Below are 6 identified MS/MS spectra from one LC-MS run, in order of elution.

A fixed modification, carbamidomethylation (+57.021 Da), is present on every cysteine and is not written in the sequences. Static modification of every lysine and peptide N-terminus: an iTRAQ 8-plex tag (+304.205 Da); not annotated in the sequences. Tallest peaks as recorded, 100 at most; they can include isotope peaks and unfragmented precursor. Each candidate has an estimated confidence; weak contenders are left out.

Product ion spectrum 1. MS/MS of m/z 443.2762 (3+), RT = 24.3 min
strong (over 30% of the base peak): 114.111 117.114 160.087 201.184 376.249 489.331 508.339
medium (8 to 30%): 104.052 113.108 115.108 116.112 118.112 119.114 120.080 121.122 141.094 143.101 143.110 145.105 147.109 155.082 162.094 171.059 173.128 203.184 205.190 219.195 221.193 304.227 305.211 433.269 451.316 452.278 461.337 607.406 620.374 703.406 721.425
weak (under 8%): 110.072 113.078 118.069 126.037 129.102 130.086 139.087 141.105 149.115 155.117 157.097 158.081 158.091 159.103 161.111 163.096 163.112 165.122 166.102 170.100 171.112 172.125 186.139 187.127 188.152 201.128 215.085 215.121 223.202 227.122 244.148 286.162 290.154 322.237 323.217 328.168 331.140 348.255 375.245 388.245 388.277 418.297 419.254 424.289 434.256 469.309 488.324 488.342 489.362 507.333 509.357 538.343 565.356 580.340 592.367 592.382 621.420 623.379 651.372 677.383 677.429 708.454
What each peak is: 451.316: y1+, 508.339: y2+, 607.406: y3+, 708.454: y4+, 376.249: b1+, 489.331: b2+, 620.374: b3+, 721.425: b4+, 703.406: b4-H2O+, 348.255: a1+, 461.337: a2+, 592.382: a3+, 129.102: internal-VG-CO, 157.097: internal-VG, 104.052: imm(M), 305.211: tag ion, 113.108: reporter ion, 114.111: reporter ion, 115.108: reporter ion, 116.112: reporter ion, 117.114: reporter ion, 118.112: reporter ion, 119.114: reporter ion, 121.122: reporter ion
Putative peptide: ALMTVGK
Certainty: almost certain, 99%
Formula: C45[13C]14H106N14[15N]2O15S; Monoisotopic mass: 1326.8155 Da; Bond coverage: 6 of 6; Source protein: Asparagine--tRNA ligase, cytoplasmic (Nars1, Q8BP47); Residues: 43-49; Observed mass: 1326.807 Da

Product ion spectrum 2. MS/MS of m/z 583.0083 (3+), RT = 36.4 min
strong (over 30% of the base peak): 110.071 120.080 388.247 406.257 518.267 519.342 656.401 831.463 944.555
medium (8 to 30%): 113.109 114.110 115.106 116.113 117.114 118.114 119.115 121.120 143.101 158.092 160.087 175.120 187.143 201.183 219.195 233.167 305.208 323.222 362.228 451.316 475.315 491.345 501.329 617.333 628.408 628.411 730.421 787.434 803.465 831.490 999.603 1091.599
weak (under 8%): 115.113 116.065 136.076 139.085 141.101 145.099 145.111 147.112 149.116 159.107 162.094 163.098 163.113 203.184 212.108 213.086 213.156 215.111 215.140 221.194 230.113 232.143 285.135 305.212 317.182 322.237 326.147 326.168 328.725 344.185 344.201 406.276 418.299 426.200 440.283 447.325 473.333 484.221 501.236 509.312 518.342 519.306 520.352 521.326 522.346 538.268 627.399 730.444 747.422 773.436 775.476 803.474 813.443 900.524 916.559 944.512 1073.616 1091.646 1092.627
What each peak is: 175.120: y1+, 232.143: y2+, 518.267: y5+, 617.333: y6+, 730.421: y7+, 831.463: y8+, 944.555: y9+, 1091.599: y10+, 406.257: b1+, 519.342: b2+, 656.401: b3+, 803.474: b4+, 916.559: b5+, 509.312: b6++, 158.092: y1-NH3+, 215.111: y2-NH3+, 501.236: y5-NH3+, 813.443: y8-H2O+, 1073.616: y10-H2O+, 501.329: b2-H2O+, 999.603: b6-H2O+, 491.345: a2+, 628.408: a3+, 775.476: a4+, 187.143: internal-IT-CO, 215.140: internal-IT, 230.113: internal-TQ, 285.135: internal-HF, 110.071: imm(H), 305.212: tag ion, 113.109: reporter ion, 114.110: reporter ion, 115.106: reporter ion, 115.113: reporter ion, 116.113: reporter ion, 117.114: reporter ion, 118.114: reporter ion, 119.115: reporter ion, 121.120: reporter ion
Putative peptide: TLHFITLVGTQGR
Certainty: almost certain, 99%
Formula: C72[13C]7H131N22[15N]O21; Monoisotopic mass: 1746.0095 Da; Bond coverage: 10 of 12; Source protein: Discoidin domain-containing receptor 2 (Ddr2, Q62371); Residues: 93-105; Observed mass: 1746.003 Da

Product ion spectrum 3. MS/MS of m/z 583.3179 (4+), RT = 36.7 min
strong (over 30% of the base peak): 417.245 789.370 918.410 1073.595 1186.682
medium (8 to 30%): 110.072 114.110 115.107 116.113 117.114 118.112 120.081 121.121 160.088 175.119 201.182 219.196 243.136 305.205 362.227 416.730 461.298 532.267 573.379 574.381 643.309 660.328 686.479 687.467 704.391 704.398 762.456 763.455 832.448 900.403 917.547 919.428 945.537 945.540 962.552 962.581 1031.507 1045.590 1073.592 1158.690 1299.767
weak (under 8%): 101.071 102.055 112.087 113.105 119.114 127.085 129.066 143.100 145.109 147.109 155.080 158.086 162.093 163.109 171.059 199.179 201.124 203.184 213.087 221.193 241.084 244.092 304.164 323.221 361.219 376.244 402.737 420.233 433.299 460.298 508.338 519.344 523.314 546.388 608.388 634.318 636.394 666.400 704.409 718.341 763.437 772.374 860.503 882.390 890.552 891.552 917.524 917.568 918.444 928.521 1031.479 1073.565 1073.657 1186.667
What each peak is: 175.119: y1+, 304.164: y2+, 417.245: y3+, 532.267: y4+, 660.328: y5+, 789.370: y6+, 918.410: y7+, 1031.507: y8+, 704.398: b3+, 832.448: b4+, 416.730: b4++, 945.540: b5+, 1073.595: b6+, 1186.682: b7+, 1299.767: b8+, 643.309: y5-NH3+, 900.403: y7-H2O+, 928.521: b5-NH3+, 762.456: b10-H2O++, 917.547: a5+, 1158.690: a7+, 243.136: internal-IE, 244.092: internal-QD, 101.071: imm(Q), 102.055: imm(E), 112.087: imm(R-NH3), 113.105: reporter ion, 114.110: reporter ion, 115.107: reporter ion, 116.113: reporter ion, 117.114: reporter ion, 118.112: reporter ion, 119.114: reporter ion, 121.121: reporter ion
Putative peptide: RQDQLQLLIEEQDLER
Certainty: almost certain, 99%
Formula: C92[13C]7H168N29[15N]O34; Monoisotopic mass: 2329.2544 Da; Bond coverage: 13 of 15; Source protein: EH domain-binding protein 1-like protein 1 (Ehbp1l1, Q99MS7); Residues: 1614-1629; Observed mass: 2329.242 Da

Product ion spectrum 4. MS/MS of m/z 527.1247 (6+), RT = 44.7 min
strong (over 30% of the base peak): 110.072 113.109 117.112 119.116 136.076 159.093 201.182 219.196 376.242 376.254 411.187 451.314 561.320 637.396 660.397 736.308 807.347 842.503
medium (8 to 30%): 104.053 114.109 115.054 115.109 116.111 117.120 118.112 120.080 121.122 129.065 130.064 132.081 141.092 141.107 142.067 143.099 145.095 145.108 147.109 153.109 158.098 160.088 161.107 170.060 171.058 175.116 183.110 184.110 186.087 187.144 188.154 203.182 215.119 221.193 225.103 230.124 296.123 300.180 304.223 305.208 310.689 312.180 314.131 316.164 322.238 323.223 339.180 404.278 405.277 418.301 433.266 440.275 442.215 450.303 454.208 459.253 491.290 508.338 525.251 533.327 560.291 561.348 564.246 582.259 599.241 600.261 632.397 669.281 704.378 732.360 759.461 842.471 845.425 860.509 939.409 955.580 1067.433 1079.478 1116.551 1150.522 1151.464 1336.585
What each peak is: 451.314: y1+, 637.396: y2+, 376.254: b1+, 433.266: b2+, 561.320: b3+, 660.397: b4+, 759.461: b5+, 860.509: b6+, 310.689: y2-NH3++, 842.503: b6-H2O+, 955.580: b7-H2O+, 405.277: a2+, 533.327: a3+, 632.397: a4+, 186.087: internal-GAG, 296.123: internal-PTD-H2O, 314.131: internal-PTD, 411.187: internal-PPTD, 110.072: imm(H), 159.093: imm(W), 305.208: tag ion, 113.109: reporter ion, 114.109: reporter ion, 115.109: reporter ion, 116.111: reporter ion, 117.112: reporter ion, 117.120: reporter ion, 118.112: reporter ion, 119.116: reporter ion, 121.122: reporter ion
Putative peptide: AGQVVTIWASGAGATHSPPTDLVWK
Certainty: highly likely, 90%
Formula: C130[13C]14H225N37[15N]2O40; Monoisotopic mass: 3156.7181 Da; Bond coverage: 8 of 24; Source protein: Prelamin-A/C (Lmna, P48678); Residues: 491-515; Observed mass: 3156.705 Da

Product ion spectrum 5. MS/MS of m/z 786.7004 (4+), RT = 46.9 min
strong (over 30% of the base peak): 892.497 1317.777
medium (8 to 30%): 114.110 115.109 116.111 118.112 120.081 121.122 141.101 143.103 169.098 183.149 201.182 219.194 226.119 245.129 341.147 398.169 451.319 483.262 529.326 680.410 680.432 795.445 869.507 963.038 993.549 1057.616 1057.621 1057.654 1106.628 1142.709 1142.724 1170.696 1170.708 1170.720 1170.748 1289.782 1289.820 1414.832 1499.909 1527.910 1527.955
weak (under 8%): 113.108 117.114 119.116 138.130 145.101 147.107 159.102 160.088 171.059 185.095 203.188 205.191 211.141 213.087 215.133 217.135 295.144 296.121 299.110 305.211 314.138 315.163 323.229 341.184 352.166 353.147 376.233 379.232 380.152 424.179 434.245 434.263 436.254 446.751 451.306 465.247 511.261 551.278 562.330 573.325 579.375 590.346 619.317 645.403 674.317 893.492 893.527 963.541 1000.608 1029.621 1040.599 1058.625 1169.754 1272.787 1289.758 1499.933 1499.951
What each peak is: 451.319: y1+, 579.375: y2+, 680.432: y3+, 795.445: y4+, 892.497: y5+, 446.751: y5++, 993.549: y6+, 1106.628: y7+, 434.245: b1+, 590.346: b2+, 1000.608: b6+, 1057.621: b7+, 529.326: b7++, 1170.720: b8+, 1317.777: b9+, 1414.832: b10+, 1527.910: b11+, 963.038: b16++, 573.325: b2-NH3+, 869.507: b5-H2O+, 1040.599: b7-NH3+, 1142.709: a8+, 1289.782: a9+, 1499.909: a11+, 226.119: internal-PAG, 341.147: internal-PAGD, 379.232: internal-PLPA, 398.169: internal-PAGDG, 436.254: internal-PLPAG, 551.278: internal-PLPAGD, 305.211: tag ion, 113.108: reporter ion, 114.110: reporter ion, 115.109: reporter ion, 116.111: reporter ion, 117.114: reporter ion, 118.112: reporter ion, 119.116: reporter ion, 121.122: reporter ion, 893.492: y5+ M+1, 963.541: b16++ M+1, 1058.625: b7+ M+1
Putative peptide: ERPISLGIFPLPAGDGLLTPDTQK
Certainty: almost certain, 99%
Formula: C129[13C]14H235N35[15N]2O41; Monoisotopic mass: 3142.7852 Da; Bond coverage: 16 of 23; Source protein: C-Jun-amino-terminal kinase-interacting protein 4 (Spag9, Q58A65); Residues: 199-222; Observed mass: 3142.772 Da

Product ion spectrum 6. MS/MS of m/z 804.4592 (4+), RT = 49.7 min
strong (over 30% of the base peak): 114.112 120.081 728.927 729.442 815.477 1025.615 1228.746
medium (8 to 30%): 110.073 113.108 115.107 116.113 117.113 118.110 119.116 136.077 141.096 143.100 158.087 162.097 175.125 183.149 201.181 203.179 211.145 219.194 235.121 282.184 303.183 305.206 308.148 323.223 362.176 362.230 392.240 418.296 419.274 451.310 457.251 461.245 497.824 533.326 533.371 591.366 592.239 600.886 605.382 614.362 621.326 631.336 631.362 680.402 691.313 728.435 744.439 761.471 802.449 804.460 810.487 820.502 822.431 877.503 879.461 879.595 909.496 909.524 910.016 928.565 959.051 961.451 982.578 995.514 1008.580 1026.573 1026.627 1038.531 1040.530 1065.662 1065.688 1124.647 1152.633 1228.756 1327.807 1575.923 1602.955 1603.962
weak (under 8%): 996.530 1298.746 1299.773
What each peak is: 303.183: y2+, 461.245: y4+, 631.362: y6+, 744.439: y7+, 815.477: y8+, 928.565: y9+, 1025.615: y10+, 1298.746: y13+, 392.240: b1+, 497.824: b4++, 1065.688: b5+, 1228.756: b6+, 1327.807: b7+, 728.927: b8++, 909.524: b11++, 959.051: b12++, 1008.580: y10-NH3+, 804.460: p++++, 282.184: internal-PLA, 136.077: imm(Y), 113.108: reporter ion, 114.112: reporter ion, 115.107: reporter ion, 116.113: reporter ion, 117.113: reporter ion, 118.110: reporter ion, 119.116: reporter ion
Putative peptide: SKGIAYVEFVDVSSVPLAIGLTGQR
Certainty: almost certain, 99%
Formula: C132[13C]14H240N36[15N]2O42; Monoisotopic mass: 3213.8223 Da; Bond coverage: 15 of 24; Source protein: RNA-binding protein 39 (Rbm39, Q8VH51); Residues: 193-217; Observed mass: 3213.808 Da

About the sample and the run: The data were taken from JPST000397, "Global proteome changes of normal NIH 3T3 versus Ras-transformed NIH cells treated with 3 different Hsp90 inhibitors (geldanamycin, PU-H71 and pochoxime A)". The material is from Mus musculus. Digest: trypsin. The instrument was TripleTOF 5600.